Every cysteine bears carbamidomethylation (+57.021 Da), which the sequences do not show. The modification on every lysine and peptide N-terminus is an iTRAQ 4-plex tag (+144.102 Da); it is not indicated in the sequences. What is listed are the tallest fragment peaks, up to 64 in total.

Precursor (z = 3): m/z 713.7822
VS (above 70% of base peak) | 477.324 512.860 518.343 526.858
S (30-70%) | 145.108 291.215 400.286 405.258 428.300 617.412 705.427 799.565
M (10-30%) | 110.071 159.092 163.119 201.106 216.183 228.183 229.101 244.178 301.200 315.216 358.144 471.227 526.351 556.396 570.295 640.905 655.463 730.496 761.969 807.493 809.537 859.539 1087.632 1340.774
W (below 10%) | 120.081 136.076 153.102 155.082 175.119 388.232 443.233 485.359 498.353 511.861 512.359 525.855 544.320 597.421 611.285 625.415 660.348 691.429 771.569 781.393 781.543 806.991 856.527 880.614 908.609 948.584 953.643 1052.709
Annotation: tag ion 145.108, int PG 155.082, int PM-CO 201.106, a1 216.183, int PM 229.101, b1 244.178, y1 291.215, b2 315.216, int PME 358.144, y2-NH3 388.232, b5++ 400.286, y2 405.258, b3 428.300, int PMEI 471.227, b7++ 477.324, int IVK 485.359, y3 518.343, int VKPG 526.351, b8++ 526.858, y8++ 544.320, int AIVK 556.396, int PMEIV 570.295, int PGVPME 611.285, y4 617.412, b10++ 640.905, b11++ 705.427, y5 730.496, b12++ 761.969, a5 771.569, b5 799.565, y12++ 806.991, y12++ isotope 807.493, y13++ 856.527, y6 859.539, y15++ 948.584, b7 953.643, b8 1052.709, y8 1087.632, y11 1340.774
Potential peptides:
1. VAIVKPGVPMEIVLNK 99%
Modified residues: only the fixed ones
Mass error: +1.0 ppm
Explained intensity: 75%
Protein: Hypoxia up-regulated protein 1 (HYOU1, Q9Y4L1)
Residues: 47-62
Species: Homo sapiens
Neutral mass: 2138.325 Da

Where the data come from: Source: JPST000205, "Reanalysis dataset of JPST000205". Organism: Homo sapiens. Digested with trypsin. The data come from LTQ Orbitrap Velos.